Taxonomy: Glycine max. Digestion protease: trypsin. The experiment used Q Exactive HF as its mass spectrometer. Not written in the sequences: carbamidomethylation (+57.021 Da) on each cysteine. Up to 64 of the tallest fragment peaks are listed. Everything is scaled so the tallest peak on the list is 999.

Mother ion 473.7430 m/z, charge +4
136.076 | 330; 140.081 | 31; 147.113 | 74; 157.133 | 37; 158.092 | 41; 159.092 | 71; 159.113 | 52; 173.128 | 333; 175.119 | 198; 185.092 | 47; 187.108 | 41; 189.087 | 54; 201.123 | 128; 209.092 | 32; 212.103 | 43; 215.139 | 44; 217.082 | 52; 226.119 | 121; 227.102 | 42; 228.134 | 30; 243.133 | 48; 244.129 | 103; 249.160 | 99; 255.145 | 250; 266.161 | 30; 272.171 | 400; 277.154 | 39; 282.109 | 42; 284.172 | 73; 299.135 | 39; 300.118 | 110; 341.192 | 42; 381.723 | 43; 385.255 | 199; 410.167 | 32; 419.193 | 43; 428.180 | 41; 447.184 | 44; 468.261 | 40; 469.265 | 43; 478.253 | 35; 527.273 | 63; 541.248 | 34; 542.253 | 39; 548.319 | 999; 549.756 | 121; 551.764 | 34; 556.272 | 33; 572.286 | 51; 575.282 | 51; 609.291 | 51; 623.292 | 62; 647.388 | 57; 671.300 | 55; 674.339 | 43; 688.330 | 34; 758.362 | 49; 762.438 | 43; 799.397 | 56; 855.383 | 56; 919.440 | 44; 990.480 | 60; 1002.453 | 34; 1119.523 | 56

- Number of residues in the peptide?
  Number of residues: 16.

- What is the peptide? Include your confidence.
  KDPNSEKPSDFVYLPR (firm, 99%)

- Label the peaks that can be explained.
  immonium Y (136.08); y1-17 (158.09); y1 (175.12); internal PS (185.09); internal SE-28 (189.09); internal PN (212.10); internal SE (217.08); b2-18 (226.12); b2-17 (227.10); b2 (244.13); internal YL-28 (249.16); y2-17 (255.15); y2 (272.17); internal YL (277.15); internal PSD-18 (282.11); internal PNS (299.14); internal PSD (300.12); y3 (385.26); internal PNSE (428.18); internal PSDF (447.18); b10-17^2 (541.25); b5 (542.25); y4 (548.32); b10^2 (549.76); internal PNSEK (556.27); b11^2 (623.29); y5 (647.39); b6 (671.30); b7 (799.40)
Likely interfering peptide: VSIEAGSTFGWHK, charge 3, m/z 473.57; its peaks: y1 (147.11); b2 (187.11); y2 (284.17); y4 (527.27); y5 (674.34); y8 (919.44); y9 (990.48); y10 (1119.52)